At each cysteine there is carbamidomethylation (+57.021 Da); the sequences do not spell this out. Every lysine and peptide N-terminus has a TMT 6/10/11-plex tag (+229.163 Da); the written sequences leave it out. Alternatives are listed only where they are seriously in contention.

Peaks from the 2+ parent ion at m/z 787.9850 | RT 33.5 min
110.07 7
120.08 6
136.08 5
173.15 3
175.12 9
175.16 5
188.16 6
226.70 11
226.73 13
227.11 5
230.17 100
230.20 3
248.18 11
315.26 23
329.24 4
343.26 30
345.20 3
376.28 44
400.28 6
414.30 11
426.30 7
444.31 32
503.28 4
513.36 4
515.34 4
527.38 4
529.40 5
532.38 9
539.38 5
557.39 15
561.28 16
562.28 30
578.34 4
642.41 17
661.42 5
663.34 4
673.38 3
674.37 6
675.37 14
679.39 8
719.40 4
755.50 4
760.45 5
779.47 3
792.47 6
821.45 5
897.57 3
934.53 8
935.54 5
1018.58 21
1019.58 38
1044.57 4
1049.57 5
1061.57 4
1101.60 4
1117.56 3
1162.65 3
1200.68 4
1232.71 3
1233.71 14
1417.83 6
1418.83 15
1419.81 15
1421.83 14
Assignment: ITIPEITSDK
Assignment confidence: 99%
Elemental formula: C65[13C]8H125N13[15N]2O22
Share of listed intensity explained: 44%
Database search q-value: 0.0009
Observed mass: 1573.955 Da
Peak labels:
376.28  y1
578.34  y3
679.39  y4
792.47  y5
1018.58  y7
1232.71  y9
343.26  b1
444.31  b2
557.39  b3
426.30  b2-H2O
539.38  b3-H2O
315.26  a1
529.40  a3
779.47  p-NH3^2+
230.17  cleaved tag
Likely also present: IALDLCEGVK [z=2] - b2 414.30, b3 527.38, y3 532.38, b4 642.41, y4 661.42, b5 755.50, y5 821.45, y6 934.53, b7 1044.57, y7 1049.57, b8 1101.60, y8 1162.65, y9 1233.71

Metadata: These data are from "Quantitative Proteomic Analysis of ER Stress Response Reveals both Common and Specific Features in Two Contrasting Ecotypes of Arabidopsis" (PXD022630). Source organism: Arabidopsis thaliana. The sample: material: whole seedlings. The protease used was trypsin. These are HCD spectra acquired on Q Exactive.